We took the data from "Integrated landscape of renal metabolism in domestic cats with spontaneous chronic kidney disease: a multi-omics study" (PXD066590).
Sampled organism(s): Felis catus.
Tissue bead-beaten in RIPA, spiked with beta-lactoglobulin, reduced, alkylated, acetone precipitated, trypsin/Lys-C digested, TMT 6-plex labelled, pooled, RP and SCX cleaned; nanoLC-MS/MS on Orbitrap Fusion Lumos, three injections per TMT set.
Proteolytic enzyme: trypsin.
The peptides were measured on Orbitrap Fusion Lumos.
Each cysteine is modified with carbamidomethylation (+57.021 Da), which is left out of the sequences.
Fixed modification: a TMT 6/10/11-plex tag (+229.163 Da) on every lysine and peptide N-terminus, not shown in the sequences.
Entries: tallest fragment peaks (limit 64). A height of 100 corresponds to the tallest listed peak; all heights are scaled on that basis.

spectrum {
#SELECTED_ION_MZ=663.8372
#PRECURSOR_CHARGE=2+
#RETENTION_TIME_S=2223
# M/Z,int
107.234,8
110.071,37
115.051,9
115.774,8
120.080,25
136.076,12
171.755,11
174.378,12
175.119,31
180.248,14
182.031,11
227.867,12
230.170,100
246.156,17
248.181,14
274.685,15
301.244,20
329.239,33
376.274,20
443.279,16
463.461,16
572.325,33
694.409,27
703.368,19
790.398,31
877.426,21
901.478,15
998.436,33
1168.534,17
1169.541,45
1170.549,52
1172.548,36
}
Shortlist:
#1 VNEMSSFQR (confident)
Elemental formula: C53[13C]4H92N15[15N]O18S
Matched intensity: 47%
Source protein: long-chain-fatty-acid--CoA ligase (ACSL3, A0ABI7ZPK7)
Position in protein: 422-430
Protein's organism: Felis catus
Peaks accounted for:
immonium F: 120.080
y1: 175.119
intact tag: 230.170
a1: 301.244
b1: 329.239
b2: 443.279
b3: 572.325
b4: 703.368
b5: 790.398
b6: 877.426
y8: 998.436